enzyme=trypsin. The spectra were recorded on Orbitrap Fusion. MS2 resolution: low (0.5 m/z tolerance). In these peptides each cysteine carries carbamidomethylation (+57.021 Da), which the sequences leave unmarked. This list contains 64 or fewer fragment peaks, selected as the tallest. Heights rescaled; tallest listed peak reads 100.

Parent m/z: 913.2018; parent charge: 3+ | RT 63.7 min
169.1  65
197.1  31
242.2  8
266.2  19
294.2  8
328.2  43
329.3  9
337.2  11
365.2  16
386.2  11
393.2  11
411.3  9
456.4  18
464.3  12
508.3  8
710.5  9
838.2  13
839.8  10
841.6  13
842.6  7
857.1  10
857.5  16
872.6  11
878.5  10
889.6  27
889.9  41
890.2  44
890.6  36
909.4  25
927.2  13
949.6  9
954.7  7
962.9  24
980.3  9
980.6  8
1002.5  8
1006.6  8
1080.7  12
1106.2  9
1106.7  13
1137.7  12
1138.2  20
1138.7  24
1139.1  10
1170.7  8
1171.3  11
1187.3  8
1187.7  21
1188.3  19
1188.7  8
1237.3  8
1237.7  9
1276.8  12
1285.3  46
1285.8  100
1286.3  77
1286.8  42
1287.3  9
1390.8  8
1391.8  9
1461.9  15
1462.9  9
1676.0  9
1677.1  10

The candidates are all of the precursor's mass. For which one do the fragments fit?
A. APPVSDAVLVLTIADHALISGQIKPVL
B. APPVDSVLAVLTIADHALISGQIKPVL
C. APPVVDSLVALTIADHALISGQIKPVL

Choice C (APPVVDSLVALTIADHALISGQIKPVL). Tally of matched b and y ions: 17 for A, 18 for B and 20 for C.

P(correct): 99%
Fragment ions: 328.2 = y3, 456.4 = y4, 841.6 = y8, 954.7 = y9, 1138.7 = y11, 1390.8 = y13, 1461.9 = y14, 1676.0 = y16, 980.3 = y19 2+, 1137.7 = y22 2+, 1187.3 = y23 2+, 1285.3 = y25 2+, 857.5 = y25 3+, 889.9 = y26 3+, 169.1 = b2, 266.2 = b3, 365.2 = b4, 464.3 = b5, 878.5 = b9, 1276.8 = b13, 337.2 = a4, 842.6 = y8 13C, 1677.1 = y16 13C